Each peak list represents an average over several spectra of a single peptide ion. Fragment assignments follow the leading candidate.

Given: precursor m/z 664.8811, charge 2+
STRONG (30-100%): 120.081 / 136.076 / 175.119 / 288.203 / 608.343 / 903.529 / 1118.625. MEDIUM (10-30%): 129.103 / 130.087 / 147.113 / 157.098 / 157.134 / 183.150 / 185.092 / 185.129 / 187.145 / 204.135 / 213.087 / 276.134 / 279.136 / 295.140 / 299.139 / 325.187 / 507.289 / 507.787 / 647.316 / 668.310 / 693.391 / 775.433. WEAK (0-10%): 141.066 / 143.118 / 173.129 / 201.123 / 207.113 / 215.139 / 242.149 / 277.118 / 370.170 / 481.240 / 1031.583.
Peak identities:
  370.170 y4
  693.391 y7
  903.529 y9
  1031.583 y10
  1118.625 y11
  608.343 y12++
  295.140 y3-H2O
  507.289 y10-H2O++
  507.787 y10-NH3++
  183.150 a2
Best candidate: LPSQPLPIIGSGK + a sodium ion in place of a proton (+21.982 Da) (site open) (confidence 0.99)

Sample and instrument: The analysed material came from Escherichia coli. The fragments were produced by HCD.